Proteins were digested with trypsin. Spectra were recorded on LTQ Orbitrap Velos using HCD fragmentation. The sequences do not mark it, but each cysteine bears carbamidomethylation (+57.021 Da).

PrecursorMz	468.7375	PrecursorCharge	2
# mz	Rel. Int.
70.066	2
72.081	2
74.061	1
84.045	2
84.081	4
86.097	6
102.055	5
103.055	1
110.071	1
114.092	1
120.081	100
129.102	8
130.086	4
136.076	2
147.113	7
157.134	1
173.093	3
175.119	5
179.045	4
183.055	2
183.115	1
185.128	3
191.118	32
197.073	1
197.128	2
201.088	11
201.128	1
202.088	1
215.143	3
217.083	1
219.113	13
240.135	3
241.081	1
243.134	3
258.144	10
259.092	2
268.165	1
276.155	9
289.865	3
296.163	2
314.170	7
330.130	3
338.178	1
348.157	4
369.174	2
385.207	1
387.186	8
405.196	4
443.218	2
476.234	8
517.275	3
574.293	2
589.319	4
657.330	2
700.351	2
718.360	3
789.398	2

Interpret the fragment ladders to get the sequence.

The precursor at m/z 468.7375 with charge 2+ has a neutral mass of 935.460 Da.

Beginning at water plus a proton (19.018), read the y ions from the C-terminus:
y1 147.113: +128.095 = K
y2 276.155: +129.042 = E
y3 405.196: +129.041 = E
y4 476.234: +71.038 = A
y5 589.319: +113.085 = L/I
y6 718.360: +129.041 = E
y7 789.398: +71.038 = A
Between the last y ion and the whole peptide (MH+): 147.07 = F

b ladder, read from the N-terminal end, beginning with a proton (1.007):
b2 219.113: +218.106 = a mass that would fit A + F
b3 348.157: +129.044 = E

The matching sequence is FAELAEEK, which has a calculated mass of 935.460 Da. Note that the steps do not separate L from I.

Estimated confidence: very high, 99%
Ion assignments: 84.05 = imm E-18; 84.08 = imm K-17; 86.10 = imm L/I; 102.06 = imm E; 120.08 = imm F; 129.10 = y1-18; 130.09 = y1-17; 147.11 = y1; 157.13 = internal LA-28; 173.09 = internal AE-28; 185.13 = internal LA; 191.12 = a2; 201.09 = internal AE; 219.11 = b2; 241.08 = internal EE-18; 243.13 = internal EL; 258.14 = y2-18; 259.09 = internal EE; 276.16 = y2; 296.16 = internal AEL-18; 314.17 = internal AEL; 330.13 = internal AEE; 348.16 = b3; 385.21 = internal AELA; 387.19 = y3-18; 405.20 = y3; 476.23 = y4; 589.32 = y5; 700.35 = y6-18; 718.36 = y6; 789.40 = y7